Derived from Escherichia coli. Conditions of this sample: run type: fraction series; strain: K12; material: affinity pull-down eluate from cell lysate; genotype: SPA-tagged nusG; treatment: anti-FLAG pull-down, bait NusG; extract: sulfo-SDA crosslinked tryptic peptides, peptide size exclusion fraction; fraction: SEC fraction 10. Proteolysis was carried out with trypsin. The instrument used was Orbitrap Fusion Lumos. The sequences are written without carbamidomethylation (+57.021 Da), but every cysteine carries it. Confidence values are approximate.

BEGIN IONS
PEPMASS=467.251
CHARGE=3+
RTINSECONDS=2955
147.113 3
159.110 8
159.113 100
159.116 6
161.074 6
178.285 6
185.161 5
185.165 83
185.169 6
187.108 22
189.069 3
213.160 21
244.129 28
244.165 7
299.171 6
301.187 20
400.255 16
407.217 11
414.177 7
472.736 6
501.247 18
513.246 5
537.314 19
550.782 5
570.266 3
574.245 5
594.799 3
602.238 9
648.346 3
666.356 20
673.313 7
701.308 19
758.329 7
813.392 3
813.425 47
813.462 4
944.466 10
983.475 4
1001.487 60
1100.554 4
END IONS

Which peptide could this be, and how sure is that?
IVSVGMFEHVGPK - 99%

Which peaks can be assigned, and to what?
ion	m/z
y1	147.11
internal VS-CO	159.11
internal GM-CO	161.07
a2	185.17
internal VS	187.11
internal GM	189.07
b2	213.16
internal SVG	244.13
y2	244.17
y3	301.19
y4	400.26
y7++	407.22
internal FEH	414.18
y8++	472.74
y9++	501.25
internal FEHV	513.25
y5	537.31
y10++	550.78
y6-H2O	648.35
y6	666.36
y7	813.43
y8	944.47
y9-H2O	983.48
y9	1001.49
y10	1100.55

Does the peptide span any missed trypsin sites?
Count: 0.

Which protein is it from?
Cyclopropane-fatty-acyl-phospholipid synthase (cfa, P0A9H7), residues 232 to 244.